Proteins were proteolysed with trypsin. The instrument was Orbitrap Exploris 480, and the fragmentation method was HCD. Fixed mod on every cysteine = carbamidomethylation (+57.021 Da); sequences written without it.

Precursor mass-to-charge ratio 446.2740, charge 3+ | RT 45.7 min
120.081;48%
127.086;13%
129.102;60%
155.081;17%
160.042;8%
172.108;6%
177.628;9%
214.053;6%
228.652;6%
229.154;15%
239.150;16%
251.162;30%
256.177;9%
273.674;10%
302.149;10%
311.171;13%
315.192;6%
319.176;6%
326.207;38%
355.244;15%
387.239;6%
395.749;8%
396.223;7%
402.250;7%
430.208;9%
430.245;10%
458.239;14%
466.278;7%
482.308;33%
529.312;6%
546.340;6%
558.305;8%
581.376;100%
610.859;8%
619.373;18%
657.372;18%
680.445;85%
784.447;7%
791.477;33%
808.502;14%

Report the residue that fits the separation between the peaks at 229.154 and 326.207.
The spacing comes out at 97.053. That corresponds to proline (P), residue mass 97.053.

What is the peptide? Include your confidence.
VKGPFQVVRPPL (99%)

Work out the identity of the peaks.
229.154 y(2) +PL
326.207 y(3) +P
482.308 y(4) +R
581.376 y(5) +V
680.445 y(6) +V
808.502 y(7) +Q
619.373 y(11)++
529.312 b(5)
657.372 b(6) +Q
791.477 y(7)-NH3
610.859 y(11)-NH3++
127.086 internal GP-CO
155.081 internal GP
256.177 internal VR
302.149 internal GPF
355.244 internal VVR
430.208 internal GPFQ
430.245 internal KGPF
120.081 F immonium

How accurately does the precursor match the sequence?
The theoretical m/z is 446.2748, which gives an error of -1.9 ppm.